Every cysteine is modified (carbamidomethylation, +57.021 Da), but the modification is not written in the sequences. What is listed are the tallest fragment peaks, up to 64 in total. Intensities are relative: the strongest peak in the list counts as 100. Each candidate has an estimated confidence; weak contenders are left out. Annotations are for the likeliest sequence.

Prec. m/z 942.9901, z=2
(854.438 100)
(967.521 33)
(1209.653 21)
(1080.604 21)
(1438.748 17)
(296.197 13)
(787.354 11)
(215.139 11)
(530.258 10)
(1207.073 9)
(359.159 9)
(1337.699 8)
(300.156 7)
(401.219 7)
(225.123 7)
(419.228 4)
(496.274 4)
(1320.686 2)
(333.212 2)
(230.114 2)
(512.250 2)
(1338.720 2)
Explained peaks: 333.212: y3 +SVK, 496.274: y4 +Y, 854.438: y7 +PNF, 967.521: y8 +I, 1080.604: y9 +I, 1209.653: y10 +E, 1337.699: y11 +Q, 1438.748: y12 +T, 300.156: b3 +ELG, 1320.686: y11-NH3, 225.123: b2-H2O, 530.258: b5-H2O, 787.354: b7-H2O, 215.139: a2, 230.114: internal TQ, 419.228: internal LGFT
Candidates, best first:
1. ELGFTQEIIPNFYSVK	possible, 50%
2. EIGFTQEIIPNFYSVK	possible, 50%
Mass alone cannot separate the I and L versions.
Observed mass: 1883.966 Da

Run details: Species sampled: Pseudomonas putida KT2440. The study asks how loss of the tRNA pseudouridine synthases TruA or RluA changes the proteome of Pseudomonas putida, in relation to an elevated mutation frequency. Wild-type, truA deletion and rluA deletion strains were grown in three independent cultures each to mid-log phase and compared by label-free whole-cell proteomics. Conditions of this sample: strain: PaW85 (KT2440 isogenic); material: whole cells; genotype: wild type; medium: M9 glucose + casamino acids; time: mid-log phase. Enzyme used for proteolysis: trypsin. Note that the instrument was LTQ Orbitrap XL.